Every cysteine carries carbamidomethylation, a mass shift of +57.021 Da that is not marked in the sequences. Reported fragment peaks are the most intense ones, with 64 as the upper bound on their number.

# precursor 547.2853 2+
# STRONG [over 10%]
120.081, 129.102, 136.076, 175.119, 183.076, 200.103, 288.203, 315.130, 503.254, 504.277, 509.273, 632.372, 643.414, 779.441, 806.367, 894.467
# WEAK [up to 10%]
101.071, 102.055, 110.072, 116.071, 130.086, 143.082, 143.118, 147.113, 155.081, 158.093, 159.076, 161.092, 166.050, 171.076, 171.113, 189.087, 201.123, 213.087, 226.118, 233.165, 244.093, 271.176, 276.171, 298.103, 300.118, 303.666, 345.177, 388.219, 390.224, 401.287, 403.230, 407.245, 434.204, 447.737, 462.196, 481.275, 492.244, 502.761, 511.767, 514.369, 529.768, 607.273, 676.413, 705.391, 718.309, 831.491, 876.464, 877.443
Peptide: QADFFQIPK [0.80]; alternatively AQDFFQIPK [0.10]
Precursor neutral mass: 1092.556 Da
Assigned peaks, assuming the first:
147.113: y1 +K
632.372: y5
779.441: y6 +F
390.224: y6++
894.467: y7 +D
447.737: y7++
200.103: b2 +QA
315.130: b3 +D
462.196: b4 +F
129.102: y1-H2O
130.086: y1-NH3
876.464: y7-H2O
877.443: y7-NH3
183.076: b2-NH3
298.103: b3-NH3
101.071: a1
434.204: a4
120.081: Imm-F

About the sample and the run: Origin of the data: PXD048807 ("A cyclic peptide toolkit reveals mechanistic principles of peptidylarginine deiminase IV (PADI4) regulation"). Organism: Mus musculus. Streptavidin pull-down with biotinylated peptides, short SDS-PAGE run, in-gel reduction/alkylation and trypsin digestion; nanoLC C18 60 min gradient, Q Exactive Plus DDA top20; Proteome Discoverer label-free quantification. Protease for the digest: trypsin. Ion dissociation was performed by HCD.